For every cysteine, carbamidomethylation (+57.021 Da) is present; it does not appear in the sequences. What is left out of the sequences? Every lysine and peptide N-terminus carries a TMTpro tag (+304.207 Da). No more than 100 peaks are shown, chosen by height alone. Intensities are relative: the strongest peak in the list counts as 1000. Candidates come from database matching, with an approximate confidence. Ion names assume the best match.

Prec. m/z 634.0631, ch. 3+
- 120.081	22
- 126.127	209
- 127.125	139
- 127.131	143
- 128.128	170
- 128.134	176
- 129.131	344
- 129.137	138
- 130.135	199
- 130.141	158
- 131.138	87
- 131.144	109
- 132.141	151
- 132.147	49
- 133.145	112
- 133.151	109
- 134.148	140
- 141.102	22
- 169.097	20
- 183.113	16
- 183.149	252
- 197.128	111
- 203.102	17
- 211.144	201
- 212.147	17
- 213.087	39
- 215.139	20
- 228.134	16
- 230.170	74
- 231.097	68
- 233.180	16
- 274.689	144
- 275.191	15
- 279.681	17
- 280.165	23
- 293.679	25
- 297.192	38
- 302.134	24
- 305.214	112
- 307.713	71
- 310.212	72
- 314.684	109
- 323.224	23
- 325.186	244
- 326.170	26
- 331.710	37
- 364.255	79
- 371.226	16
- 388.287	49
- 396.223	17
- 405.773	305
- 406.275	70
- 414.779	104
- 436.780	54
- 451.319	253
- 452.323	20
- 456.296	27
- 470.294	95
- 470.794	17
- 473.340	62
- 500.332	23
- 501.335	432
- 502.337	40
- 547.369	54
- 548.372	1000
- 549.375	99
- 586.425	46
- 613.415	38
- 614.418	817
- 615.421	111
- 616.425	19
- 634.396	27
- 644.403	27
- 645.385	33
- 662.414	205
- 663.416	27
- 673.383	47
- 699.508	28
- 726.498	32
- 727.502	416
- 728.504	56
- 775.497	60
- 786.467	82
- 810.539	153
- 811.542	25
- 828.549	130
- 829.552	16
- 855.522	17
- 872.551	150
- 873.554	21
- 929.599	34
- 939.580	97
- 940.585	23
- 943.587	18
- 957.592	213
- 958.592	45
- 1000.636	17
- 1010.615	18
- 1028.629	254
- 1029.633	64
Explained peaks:
m/z 451.319: y1 +K
m/z 548.372: y2 +P
m/z 274.689: y2²⁺
m/z 662.414: y3 +N
m/z 331.710: y3²⁺
m/z 775.497: y4 +L
m/z 872.551: y5 +P
m/z 436.780: y5²⁺
m/z 943.587: y6 +A
m/z 501.335: b2 +PV
m/z 614.418: b3 +L
m/z 727.502: b4 +L
m/z 828.549: b5 +T
m/z 957.592: b6 +E
m/z 1028.629: b7 +A
m/z 644.403: y3-H2O
m/z 645.385: y3-NH3
m/z 855.522: y5-NH3
m/z 810.539: b5-H2O
m/z 939.580: b6-H2O
m/z 1010.615: b7-H2O
m/z 473.340: a2
m/z 586.425: a3
m/z 699.508: a4
m/z 929.599: a6
m/z 1000.636: a7
m/z 141.102: int. AP-CO
m/z 169.097: int. AP
m/z 183.149: int. PL-CO
m/z 197.128: int. LT-H2O
m/z 203.102: int. TE-CO
m/z 211.144: int. PL
m/z 213.087: int. TE-H2O
m/z 215.139: int. LT
m/z 228.134: int. LN
m/z 231.097: int. TE
m/z 302.134: int. TEA
m/z 325.186: int. PLN
m/z 396.223: int. APLN
m/z 305.214: tag ion
m/z 126.127: reporter ion
m/z 127.125: reporter ion
m/z 127.131: reporter ion
m/z 128.128: reporter ion
m/z 128.134: reporter ion
m/z 129.131: reporter ion
m/z 129.137: reporter ion
m/z 130.135: reporter ion
m/z 130.141: reporter ion
m/z 131.138: reporter ion
m/z 131.144: reporter ion
m/z 132.141: reporter ion
m/z 132.147: reporter ion
m/z 133.145: reporter ion
m/z 133.151: reporter ion
m/z 134.148: reporter ion
m/z 212.147: int. PL isotope
m/z 275.191: y2²⁺ isotope
m/z 452.323: y1 isotope
m/z 502.337: b2 isotope
m/z 549.375: y2 isotope
m/z 615.421: b3 isotope
m/z 616.425: b3 2nd isotope
m/z 663.416: y3 isotope
m/z 728.504: b4 isotope
m/z 811.542: b5-H2O isotope
m/z 829.552: b5 isotope
m/z 873.554: y5 isotope
m/z 940.585: b6-H2O isotope
m/z 958.592: b6 isotope
m/z 1029.633: b7 isotope
Candidate sequences: {"PVLLTEAPLNPK": 0.99}
Formula: C76[13C]14H152N16[15N]4O23 | Theoretical neutral mass: 1899.1690 Da | Precursor error: -0.8 ppm | Intensity explained: 85% | Bonds covered: 10 of 11 | Precursor neutral mass: 1899.167 Da

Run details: Species: Homo sapiens. Digestion was done with trypsin. Fragment spectra were generated by HCD and measured on Orbitrap Exploris 480.